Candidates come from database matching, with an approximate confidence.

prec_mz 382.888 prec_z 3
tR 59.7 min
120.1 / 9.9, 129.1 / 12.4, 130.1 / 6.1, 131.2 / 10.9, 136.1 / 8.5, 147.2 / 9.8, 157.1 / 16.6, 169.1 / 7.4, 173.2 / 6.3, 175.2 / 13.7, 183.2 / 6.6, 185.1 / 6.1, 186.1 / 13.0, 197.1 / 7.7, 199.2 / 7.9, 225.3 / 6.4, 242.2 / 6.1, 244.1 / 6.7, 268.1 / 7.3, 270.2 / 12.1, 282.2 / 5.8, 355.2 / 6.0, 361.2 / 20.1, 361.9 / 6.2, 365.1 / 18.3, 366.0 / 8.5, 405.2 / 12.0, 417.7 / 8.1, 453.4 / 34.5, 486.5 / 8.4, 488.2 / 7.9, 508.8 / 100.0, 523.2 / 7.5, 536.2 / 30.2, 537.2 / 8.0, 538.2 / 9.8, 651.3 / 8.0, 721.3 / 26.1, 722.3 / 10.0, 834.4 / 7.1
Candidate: IQAIK[+57.0215]MMVR
Confidence in the match: 0.90
Modified residues: carbamidomethylation on K5
Monoisotopic mass: 1145.6413 Da
Bonds covered: 6 of 8
Measured neutral mass: 1145.642 Da
Order taken from the database: I1-Q2, M7-V8
What each peak is:
y1 175.2
y3 405.2
y4 536.2
y5 721.3
y5++ 361.2
y6 834.4
y6++ 417.7
y7++ 453.4
b2 242.2
y1-H2O or b3++ 157.1
y4 M+1 537.2
y5 M+1 722.3

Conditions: Source species: Mus musculus. Conditions of this sample: material: cells; treatment: bait: wild-type EGFP-ANKRD11. Proteolysis: trypsin. The spectra were recorded with HCD fragmentation. Fragment tolerance: 0.5 m/z.